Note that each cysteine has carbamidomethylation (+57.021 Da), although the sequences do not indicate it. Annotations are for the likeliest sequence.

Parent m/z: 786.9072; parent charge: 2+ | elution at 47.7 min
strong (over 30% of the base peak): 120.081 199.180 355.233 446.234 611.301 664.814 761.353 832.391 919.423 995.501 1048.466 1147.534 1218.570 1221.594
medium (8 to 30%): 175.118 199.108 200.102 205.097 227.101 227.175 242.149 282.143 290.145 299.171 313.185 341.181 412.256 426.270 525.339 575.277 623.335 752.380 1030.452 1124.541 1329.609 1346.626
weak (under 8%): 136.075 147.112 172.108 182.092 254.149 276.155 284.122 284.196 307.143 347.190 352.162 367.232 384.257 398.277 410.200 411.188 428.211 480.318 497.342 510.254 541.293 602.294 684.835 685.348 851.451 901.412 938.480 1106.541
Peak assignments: {"172.108": "QA-CO internal", "175.118": "y1", "199.180": "a2", "200.102": "QA internal", "227.175": "b2", "242.149": "LQ internal", "290.145": "y2", "299.171": "QAV internal", "313.185": "LQA internal", "355.233": "b3", "398.277": "a4", "412.256": "LQAV internal", "426.270": "b4", "428.211": "QAVE internal", "446.234": "y4", "497.342": "a5", "525.339": "b5", "575.277": "y5", "664.814": "y12-H2O++", "761.353": "y6", "832.391": "y7", "901.412": "y8-H2O", "919.423": "y8", "1030.452": "y9-H2O", "1048.466": "y9", "1147.534": "y10", "1218.570": "y11", "1329.609": "y12-NH3", "1346.626": "y12"}
Top candidate: ILQAVESAWEGVDR - 90%
PTMs: none | Formula: C69H109N19O23 | Monoisotopic mass: 1571.7944 Da | Explained intensity: 67% | Bond coverage: 11 of 13

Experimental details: The material is from Homo sapiens. Peptide fragmentation: HCD.